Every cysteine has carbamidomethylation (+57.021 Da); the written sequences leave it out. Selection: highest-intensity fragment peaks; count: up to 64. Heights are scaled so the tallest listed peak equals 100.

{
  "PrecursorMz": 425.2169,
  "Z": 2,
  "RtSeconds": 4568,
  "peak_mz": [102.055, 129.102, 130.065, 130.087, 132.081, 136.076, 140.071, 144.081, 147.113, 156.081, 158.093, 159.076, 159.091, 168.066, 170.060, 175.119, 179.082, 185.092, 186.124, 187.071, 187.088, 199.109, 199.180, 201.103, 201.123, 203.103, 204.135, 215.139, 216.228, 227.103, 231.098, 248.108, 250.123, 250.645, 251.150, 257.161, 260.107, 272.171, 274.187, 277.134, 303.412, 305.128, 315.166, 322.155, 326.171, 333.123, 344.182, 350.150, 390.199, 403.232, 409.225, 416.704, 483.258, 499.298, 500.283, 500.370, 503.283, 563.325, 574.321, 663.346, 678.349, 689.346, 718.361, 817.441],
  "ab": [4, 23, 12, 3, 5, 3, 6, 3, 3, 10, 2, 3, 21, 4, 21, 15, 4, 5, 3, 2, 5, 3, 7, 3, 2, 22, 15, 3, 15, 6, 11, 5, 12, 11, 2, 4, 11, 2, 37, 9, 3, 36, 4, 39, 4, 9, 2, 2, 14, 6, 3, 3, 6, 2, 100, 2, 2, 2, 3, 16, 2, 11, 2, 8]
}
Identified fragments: 158.093 is y1-NH3 | 175.119 is y1 | 186.124 is b2 | 257.161 is b3 | 305.128 is y2-NH3 | 322.155 is y2 | 416.704 is p-NH3²⁺
Candidate: KGADGVM(+15.99)R 95%
Monoisotopic mass: 848.4174 Da; Explained intensity: 16%; Backbone bonds with an ion: 4 of 7; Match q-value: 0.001; Taxon: Homo sapiens; Residues whose order the peaks leave open: K1-G2, D4-V6
Likely co-fragmented peptide: TELLKDAIGEGK, charge 3, m/z 425.24; its peaks: 147.113 is y1 | 204.135 is y2 | 231.098 is b2 | 344.182 is b3 | 390.199 is y4 | 503.283 is y5 | 574.321 is y6 | 689.346 is y7 | 817.441 is y8

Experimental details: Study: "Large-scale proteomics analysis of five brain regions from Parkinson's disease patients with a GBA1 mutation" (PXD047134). Taxonomy: Homo sapiens. Recorded for this sample: material: brain tissue; clinical group: idiopathic Parkinson's disease. The proteins had been digested by trypsin. Instrument and fragmentation method: Q Exactive HF, HCD.